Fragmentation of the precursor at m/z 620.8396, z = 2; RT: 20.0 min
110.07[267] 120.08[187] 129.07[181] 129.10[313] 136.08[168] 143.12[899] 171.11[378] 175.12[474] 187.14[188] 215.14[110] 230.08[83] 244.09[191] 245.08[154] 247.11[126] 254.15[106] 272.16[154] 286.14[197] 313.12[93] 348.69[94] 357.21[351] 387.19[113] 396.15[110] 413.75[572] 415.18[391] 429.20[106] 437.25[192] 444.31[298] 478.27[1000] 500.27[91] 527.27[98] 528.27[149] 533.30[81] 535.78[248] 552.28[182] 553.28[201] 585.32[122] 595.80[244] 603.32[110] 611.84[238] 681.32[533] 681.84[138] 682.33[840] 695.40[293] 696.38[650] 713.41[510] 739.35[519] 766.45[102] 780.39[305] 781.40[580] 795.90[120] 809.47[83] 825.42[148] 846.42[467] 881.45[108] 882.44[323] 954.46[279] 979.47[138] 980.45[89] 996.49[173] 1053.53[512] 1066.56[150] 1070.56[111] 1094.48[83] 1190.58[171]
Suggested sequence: AVDELPGDRLR
Estimated probability: 0.99
Alternative assignments: nothing close
Calculated mass: 1239.6571 Da; Backbone bonds with an ion: 7 of 10; Specificity: one end was not made by the enzyme; Residues whose order the peaks leave open: P6-D8, R9-L10
Peak identities: y1 at 175.12, y3 at 444.31, y6 at 713.41, y6(2+) at 357.21, y7(2+) at 413.75, y8(2+) at 478.27, y9 at 1070.56, y9(2+) at 535.78, y10(2+) at 585.32, b2 at 171.11, b3 at 286.14, b4 at 415.18, b5 at 528.27, b10 at 1066.56, y6-H2O at 695.40, y6-NH3 at 696.38, y6-NH3(2+) at 348.69, y7-NH3 at 809.47, y9-NH3 at 1053.53, y9-NH3(2+) at 527.27, a2 at 143.12, a4 at 387.19, a5 at 500.27, int DE at 245.08

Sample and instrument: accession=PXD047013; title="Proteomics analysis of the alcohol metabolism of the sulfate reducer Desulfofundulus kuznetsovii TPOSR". This sample is of Desulfofundulus sp. TPOSR origin. Sample details: strain: TPOSR (DSM 110707); genome: GCF_011393055.1; material: cells; treatment: methanol (20 mM) as electron donor; time: mid-exponential phase. Cleaved with trypsin. Instrument used: Orbitrap Exploris 480. Fragmentation used: HCD.